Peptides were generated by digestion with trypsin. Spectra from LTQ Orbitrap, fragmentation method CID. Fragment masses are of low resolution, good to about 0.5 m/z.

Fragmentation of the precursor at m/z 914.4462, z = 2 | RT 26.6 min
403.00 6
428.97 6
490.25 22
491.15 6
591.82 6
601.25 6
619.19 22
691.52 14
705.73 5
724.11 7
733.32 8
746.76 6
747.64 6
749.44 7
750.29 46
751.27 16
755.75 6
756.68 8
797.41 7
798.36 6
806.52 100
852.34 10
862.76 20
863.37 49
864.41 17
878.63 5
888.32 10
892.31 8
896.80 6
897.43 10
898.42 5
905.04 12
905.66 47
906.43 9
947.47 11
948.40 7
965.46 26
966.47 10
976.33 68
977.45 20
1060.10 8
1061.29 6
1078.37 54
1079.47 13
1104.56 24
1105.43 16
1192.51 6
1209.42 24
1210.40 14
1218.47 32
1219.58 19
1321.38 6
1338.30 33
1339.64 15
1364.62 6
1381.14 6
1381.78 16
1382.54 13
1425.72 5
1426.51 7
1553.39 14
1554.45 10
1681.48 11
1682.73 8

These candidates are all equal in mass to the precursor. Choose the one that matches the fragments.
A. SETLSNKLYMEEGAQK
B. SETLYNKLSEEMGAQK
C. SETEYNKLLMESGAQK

C, namely SETEYNKLLMESGAQK. The counts of b and y ions that match are 6 for A, 6 for B and 21 for C.

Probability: 99%
Interpreted peaks:
806.52 → y14^2+
976.33 → y9
1078.37 → b9
863.37 → y8
905.66 → parent-18^2+
750.29 → y7
1338.30 → b11
1218.47 → y11
965.46 → b8
1104.56 → y10
1209.42 → b10
490.25 → y5
619.19 → y6
977.45 → y9 isotope
1219.58 → y11 isotope
864.41 → y8 isotope
751.27 → y7 isotope
1381.78 → y12
1105.43 → y10 isotope
691.52 → y12^2+
1210.40 → b10 isotope
1553.39 → b14
1079.47 → b9 isotope
947.47 → b8-18
1681.48 → b15
966.47 → b8 isotope
1554.45 → b14 isotope
852.34 → b7
797.41 → y14-18^2+
724.11 → b6
755.75 → y13^2+
428.97 → b4-18
1364.62 → y12-17
491.15 → y5 isotope
403.00 → y4
746.76 → y13-18^2+
1192.51 → b10-17
1321.38 → b11-17
1425.72 → b12